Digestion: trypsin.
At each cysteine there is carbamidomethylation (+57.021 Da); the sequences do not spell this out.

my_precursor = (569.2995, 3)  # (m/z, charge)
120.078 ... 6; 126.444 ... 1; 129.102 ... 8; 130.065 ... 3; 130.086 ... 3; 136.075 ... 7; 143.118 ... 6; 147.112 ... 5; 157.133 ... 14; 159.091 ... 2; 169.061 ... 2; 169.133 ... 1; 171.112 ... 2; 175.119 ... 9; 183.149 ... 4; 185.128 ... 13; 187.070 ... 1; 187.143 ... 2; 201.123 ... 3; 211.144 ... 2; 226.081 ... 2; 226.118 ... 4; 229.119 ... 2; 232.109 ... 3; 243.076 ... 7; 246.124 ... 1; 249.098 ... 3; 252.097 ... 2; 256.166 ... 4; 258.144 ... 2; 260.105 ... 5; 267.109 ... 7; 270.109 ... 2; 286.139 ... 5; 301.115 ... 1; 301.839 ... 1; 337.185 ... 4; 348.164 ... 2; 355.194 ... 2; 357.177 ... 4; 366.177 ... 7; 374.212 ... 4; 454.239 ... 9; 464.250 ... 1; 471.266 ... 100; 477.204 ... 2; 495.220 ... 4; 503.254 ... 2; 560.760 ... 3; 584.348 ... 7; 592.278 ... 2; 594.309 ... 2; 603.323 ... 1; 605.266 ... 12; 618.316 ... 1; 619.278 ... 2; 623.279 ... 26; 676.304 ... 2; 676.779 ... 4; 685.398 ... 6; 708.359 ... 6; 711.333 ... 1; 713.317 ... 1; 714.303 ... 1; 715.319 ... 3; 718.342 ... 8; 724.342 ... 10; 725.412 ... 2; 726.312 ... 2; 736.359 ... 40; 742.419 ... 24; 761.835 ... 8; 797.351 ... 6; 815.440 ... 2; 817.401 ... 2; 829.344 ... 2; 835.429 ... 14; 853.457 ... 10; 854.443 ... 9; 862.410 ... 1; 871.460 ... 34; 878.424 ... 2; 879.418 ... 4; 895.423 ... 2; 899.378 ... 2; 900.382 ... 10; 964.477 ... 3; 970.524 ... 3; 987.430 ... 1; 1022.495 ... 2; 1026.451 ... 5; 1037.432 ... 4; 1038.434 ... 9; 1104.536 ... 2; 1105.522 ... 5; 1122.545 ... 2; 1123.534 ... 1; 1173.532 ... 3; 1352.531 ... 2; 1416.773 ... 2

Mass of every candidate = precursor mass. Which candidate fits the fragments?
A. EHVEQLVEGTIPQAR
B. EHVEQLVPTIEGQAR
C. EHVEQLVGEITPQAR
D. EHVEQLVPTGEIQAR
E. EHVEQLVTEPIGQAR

A
Series b and y, matched ions: 17 for A, 11 for B, 13 for C, 11 for D and 10 for E.

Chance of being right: 0.99
Identified fragments: 169.061 = internal EG-H2O, 175.119 = y1, 183.149 = internal IP-CO, 187.070 = internal EG, 201.123 = internal VE-CO, 211.144 = internal IP, 226.118 = internal PQ, 229.119 = internal VE, 249.098 = b2-H2O, 267.109 = b2, 286.139 = internal VEG, 348.164 = b3-H2O, 357.177 = internal VEQ, 366.177 = b3, 374.212 = y3, 454.239 = y4-NH3, 471.266 = y4, 477.204 = b4-H2O, 495.220 = b4, 584.348 = y5, 605.266 = b5-H2O, 618.316 = b11(2+), 623.279 = b5, 685.398 = y6, 718.342 = b6-H2O, 736.359 = b6, 742.419 = y7, 835.429 = b7, 853.457 = y8-H2O, 854.443 = y8-NH3, 871.460 = y8, 964.477 = b8, 970.524 = y9, 1104.536 = b10-H2O, 1105.522 = b10-NH3, 1122.545 = b10